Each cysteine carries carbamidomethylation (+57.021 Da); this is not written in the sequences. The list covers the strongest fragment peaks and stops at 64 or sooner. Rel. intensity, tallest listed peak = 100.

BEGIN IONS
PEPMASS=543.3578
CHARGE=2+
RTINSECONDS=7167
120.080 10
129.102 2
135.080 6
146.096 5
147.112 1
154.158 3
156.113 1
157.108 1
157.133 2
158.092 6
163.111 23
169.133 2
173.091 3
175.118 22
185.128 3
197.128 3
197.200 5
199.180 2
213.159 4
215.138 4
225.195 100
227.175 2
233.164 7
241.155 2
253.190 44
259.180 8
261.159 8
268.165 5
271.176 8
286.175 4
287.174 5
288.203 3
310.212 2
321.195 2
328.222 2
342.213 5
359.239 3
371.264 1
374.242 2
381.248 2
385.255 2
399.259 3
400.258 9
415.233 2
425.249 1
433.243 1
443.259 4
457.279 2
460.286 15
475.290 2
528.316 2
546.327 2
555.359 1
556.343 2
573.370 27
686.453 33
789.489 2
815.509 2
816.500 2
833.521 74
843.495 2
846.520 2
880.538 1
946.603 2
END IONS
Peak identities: 175.118 y1 +R, 288.203 y2 +L, 359.239 y3 +A, 460.286 y4 +T, 573.370 y5 +L, 686.453 y6 +L, 833.521 y7 +F, 946.603 y8 +L, 253.190 b2 +(+26.02)-LL, 400.258 b3 +F, 157.108 y1-H2O, 158.092 y1-NH3, 271.176 y2-NH3, 342.213 y3-NH3, 443.259 y4-NH3, 555.359 y5-H2O, 556.343 y5-NH3, 815.509 y7-H2O, 816.500 y7-NH3, 225.195 a2, 157.133 AL-CO internal, 173.091 TA internal, 185.128 AL internal, 197.128 LT-H2O internal, 199.180 LL-CO internal, 215.138 LT internal, 227.175 LL internal, 233.164 LF-CO internal, 261.159 LF internal, 268.165 LTA-H2O internal, 286.175 LTA internal, 310.212 LLT-H2O internal, 328.222 LLT internal, 374.242 LFL internal, 399.259 LLTA internal, 475.290 FLLT internal, 120.080 imm(F)
Suggested sequence: (+26.02)-LLFLLTALR (fairly confident)
Mods: an acetaldehyde adduct on the N-terminus
Monoisotopic mass: 1084.7009 Da
Intensity explained: 82%
Bond coverage: 8 of 8
Protein: Chaperone Ric-8A (RIC8A, Q9NPQ8)
Residues: 167-175
Precursor neutral mass: 1084.701 Da
Order not fixed by the main ion series: none

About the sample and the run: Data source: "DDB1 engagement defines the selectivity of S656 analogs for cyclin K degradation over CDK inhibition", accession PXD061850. In terms of species, the sample is from Homo sapiens. The study characterises S656, a molecular glue degrader that drives CRL4-dependent degradation of cyclin K, found in a phenotypic screen of primary acute myeloid leukemia specimens. Whole-proteome mass spectrometry compared OCI-AML5 cells treated for 5 hours with 8 µM S656 or DMSO vehicle in biological triplicate. Experimental condition: strain: OCI-AML5; material: cells. Protein cleavage by trypsin. Measured on Q Exactive HF (HCD).